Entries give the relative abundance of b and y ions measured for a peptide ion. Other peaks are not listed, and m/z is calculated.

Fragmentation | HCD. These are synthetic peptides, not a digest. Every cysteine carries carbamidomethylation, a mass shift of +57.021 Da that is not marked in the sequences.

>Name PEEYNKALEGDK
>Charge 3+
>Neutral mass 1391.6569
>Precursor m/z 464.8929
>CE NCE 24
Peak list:
147.11	271 = y1
227.10	322 = b2
262.14	48 = y2
316.67	76 = y6 2+
319.16	224 = y3
356.15	211 = b3
380.71	124 = y7 2+
381.18	44 = b6 2+
416.70	346 = b7 2+
437.74	66 = y8 2+
448.20	379 = y4
473.24	109 = b8 2+
519.21	111 = b4
519.27	225 = y9 2+
561.29	654 = y5
583.79	779 = y10 2+
623.78	331 = b11 2+
632.33	704 = y6
648.31	999 = y11 2+
761.35	86 = b6

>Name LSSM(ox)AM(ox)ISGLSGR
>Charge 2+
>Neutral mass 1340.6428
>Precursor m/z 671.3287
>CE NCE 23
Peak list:
175.12	23 = y1
201.12	56 = b2
232.14	116 = y2
288.16	17 = b3
319.17	317 = y3
432.26	45 = y4
435.19	94 = b4
454.24	6 = y9 2+
489.28	245 = y5
506.23	89 = b5
527.75	144 = y10 2+
571.27	999 = y11 2+
576.31	586 = y6
614.79	332 = y12 2+
689.39	310 = y7
766.35	161 = b7
836.43	226 = y8
853.38	66 = b8
907.47	335 = y9
910.40	38 = b9
1023.48	114 = b10
1054.50	58 = y10
1110.52	35 = b11
1141.53	84 = y11
1167.54	7 = b12
1228.57	39 = y12

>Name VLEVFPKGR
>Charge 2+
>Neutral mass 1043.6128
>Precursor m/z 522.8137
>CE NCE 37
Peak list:
175.12	155 = y1
213.16	651 = b2
229.15	126 = y4 2+
232.14	73 = y2
302.68	141 = y5 2+
342.20	402 = b3
352.22	64 = y6 2+
360.24	64 = y3
416.74	74 = y7 2+
441.27	53 = b4
457.29	999 = y4
473.28	108 = y8 2+
588.34	16 = b5
604.36	784 = y5
703.42	628 = y6
832.47	968 = y7
945.55	144 = y8

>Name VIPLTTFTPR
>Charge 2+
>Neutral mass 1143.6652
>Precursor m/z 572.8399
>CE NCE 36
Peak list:
175.12	20 = y1
213.16	89 = b2
272.17	65 = y2
310.21	9 = b3
311.17	5 = y5 2+
361.70	2 = y6 2+
373.22	55 = y3
466.76	94 = y8 2+
520.29	126 = y4
523.31	3 = y9 2+
621.34	256 = y5
722.38	999 = y6
835.47	311 = y7
932.52	567 = y8
1045.60	1 = y9